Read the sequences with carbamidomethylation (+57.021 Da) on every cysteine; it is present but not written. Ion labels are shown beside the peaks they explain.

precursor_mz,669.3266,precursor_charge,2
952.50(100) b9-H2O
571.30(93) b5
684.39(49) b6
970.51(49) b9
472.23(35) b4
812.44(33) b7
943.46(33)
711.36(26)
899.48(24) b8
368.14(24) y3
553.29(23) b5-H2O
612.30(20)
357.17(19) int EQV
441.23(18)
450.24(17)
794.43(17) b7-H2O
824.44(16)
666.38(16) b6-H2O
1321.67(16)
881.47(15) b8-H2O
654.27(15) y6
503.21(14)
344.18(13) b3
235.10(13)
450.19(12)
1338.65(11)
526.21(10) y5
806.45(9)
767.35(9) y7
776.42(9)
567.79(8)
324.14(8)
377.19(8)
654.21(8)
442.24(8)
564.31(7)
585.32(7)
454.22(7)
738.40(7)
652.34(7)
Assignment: TLEQVIQSAYAN[+0.9840]
Conf.: 0.98
Mass error: -9.3 ppm; Bonds covered: 7 of 11; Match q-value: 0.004; Observed mass: 1336.639 Da

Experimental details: The proteins were cleaved with trypsin.